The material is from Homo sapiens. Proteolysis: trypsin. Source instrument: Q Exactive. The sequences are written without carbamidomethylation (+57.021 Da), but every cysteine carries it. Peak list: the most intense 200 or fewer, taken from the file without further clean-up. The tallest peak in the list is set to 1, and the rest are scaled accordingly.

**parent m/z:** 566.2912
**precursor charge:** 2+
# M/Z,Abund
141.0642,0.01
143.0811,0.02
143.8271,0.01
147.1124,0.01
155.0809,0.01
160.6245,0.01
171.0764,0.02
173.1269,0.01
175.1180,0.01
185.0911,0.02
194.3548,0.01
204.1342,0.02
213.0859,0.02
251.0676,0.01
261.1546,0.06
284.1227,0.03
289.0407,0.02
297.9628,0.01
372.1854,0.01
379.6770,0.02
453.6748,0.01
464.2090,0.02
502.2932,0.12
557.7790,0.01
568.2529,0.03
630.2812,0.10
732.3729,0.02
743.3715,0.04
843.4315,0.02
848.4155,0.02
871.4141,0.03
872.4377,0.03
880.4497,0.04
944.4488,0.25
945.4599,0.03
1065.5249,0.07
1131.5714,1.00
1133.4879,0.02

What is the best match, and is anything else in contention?
1. (ac)-SQTRDLQGGK | 0.99

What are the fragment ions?
* 1131.5714 = precursor
* 502.2932 = y5
* 630.2812 = b5
* 261.1546 = y3
* 743.3715 = b6
* 871.4141 = b7
* 204.1342 = y2
* 843.4315 = a7
* 557.7790 = precursor-NH3++
* 147.1124 = y1
* 372.1854 = b6++

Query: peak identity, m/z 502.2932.
The peak at m/z 502.2932 belongs to y5, i.e. the last 5 residues (LQGGK), charge 1+.

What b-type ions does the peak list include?
b5, b6 and b7.

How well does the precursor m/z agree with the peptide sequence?
By calculation the m/z is 566.2913, which means an error of -0.1 ppm.